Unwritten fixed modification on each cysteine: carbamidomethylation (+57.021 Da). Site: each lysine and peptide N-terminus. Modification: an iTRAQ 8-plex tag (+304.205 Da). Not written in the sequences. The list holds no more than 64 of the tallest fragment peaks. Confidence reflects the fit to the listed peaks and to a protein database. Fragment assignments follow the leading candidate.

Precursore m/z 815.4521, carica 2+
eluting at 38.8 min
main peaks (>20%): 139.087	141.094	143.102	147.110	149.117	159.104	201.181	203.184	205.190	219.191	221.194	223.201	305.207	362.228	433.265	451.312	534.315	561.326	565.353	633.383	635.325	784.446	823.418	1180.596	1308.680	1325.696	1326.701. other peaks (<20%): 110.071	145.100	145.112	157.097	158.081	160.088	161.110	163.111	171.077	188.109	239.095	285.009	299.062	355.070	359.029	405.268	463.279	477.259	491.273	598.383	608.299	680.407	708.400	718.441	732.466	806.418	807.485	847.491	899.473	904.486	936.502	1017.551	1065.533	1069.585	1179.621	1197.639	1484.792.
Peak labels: 405.268 a1, 433.265 b1, 451.312 y1, 561.326 b2, 565.353 y2, 680.407 a3, 708.400 b3, 807.485 y4, 823.418 b4, 904.486 y5-H2O, 936.502 b5, 1065.533 b6, 1069.585 y6, 1179.621 y7-H2O, 1180.596 y7-NH3, 1197.639 y7
Interpretation: QQFDLENK
Confidence: almost certain, 99%
Could also be: none found
Calculated mass: 1628.8983 Da
Share of listed intensity explained: 25%
Bonds covered: 7 of 7
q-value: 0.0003
Residues whose order the peaks leave open: none

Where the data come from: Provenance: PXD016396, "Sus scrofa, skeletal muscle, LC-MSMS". Taxon: Sus scrofa domesticus. Conditions of this sample: run type: fraction series; strain: Duroc x Landrace x Large White crossbred; material: longissimus dorsi skeletal muscle; multiplexed diets: control (1.31% lysine), lysine deficiency (0.83% lysine), lysine rescue, pooled reference; fraction: 8. Enzyme: trypsin. Which instrument and fragmentation? Orbitrap Fusion and HCD.